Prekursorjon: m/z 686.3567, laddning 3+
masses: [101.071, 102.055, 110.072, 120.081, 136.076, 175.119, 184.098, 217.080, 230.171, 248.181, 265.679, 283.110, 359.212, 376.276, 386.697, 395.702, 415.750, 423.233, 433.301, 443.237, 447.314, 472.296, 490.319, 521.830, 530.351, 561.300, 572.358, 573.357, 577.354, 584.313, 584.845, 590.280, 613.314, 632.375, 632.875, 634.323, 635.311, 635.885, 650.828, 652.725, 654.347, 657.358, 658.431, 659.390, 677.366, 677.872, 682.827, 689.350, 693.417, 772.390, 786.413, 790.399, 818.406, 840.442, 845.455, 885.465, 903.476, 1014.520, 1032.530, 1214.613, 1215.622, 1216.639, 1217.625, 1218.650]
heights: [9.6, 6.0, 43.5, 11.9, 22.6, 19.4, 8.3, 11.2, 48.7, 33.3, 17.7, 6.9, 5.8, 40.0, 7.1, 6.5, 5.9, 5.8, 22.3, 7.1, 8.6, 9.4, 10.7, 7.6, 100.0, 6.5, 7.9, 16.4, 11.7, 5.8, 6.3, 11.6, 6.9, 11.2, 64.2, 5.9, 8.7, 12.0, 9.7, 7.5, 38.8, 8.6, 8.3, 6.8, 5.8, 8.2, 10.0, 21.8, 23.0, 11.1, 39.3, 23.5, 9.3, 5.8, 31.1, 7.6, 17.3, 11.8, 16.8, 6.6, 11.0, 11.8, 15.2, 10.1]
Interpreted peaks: 376.276 -> y1+ +K(tmt) | 433.301 -> y2+ +G | 530.351 -> y3+ +P | 265.679 -> y3++ | 693.417 -> y4+ +Y | 840.442 -> y5+ +M(ox) | 634.323 -> y9++ | 590.280 -> b3+ +(tmt)-C(cam)AE | 689.350 -> b4+ +V | 790.399 -> b5+ +T | 903.476 -> b6+ +L | 1032.530 -> b7+ +E | 1217.625 -> b9+ +GQ | 772.390 -> b5-H2O+ | 885.465 -> b6-H2O+ | 1014.520 -> b7-H2O+ | 101.071 -> imm Q | 102.055 -> imm E | 136.076 -> imm Y | 230.171 -> tag ion
Proposed sequence: (tmt)-C(cam)AEVTLEGQM(ox)YPGK(tmt), near certain, 99%
Molecular formula: C83[13C]8H147N19[15N]2O28S2
Theoretical neutral mass: 2056.0375 Da
Precursor mass error: +5.2 ppm
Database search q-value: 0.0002
Precursor neutral mass: 2056.048 Da
Order taken from the database: C1-E3, G8-Q9

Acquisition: Source species: Rattus norvegicus. Adenohypophysis lysed in 8 M urea, reduced, alkylated, trypsin digested, TMT labelled, high-pH reverse-phase fractionated, IMAC phosphopeptide enrichment; EASY-nLC 1200 nanoLC coupled to Q Exactive HF-X, DDA, MaxQuant. Sample conditions: material: adenohypophysis; multiplexed conditions: negative control and GnRH (gonadorelin) treated. The digestion used trypsin. Fragmentation mode: HCD.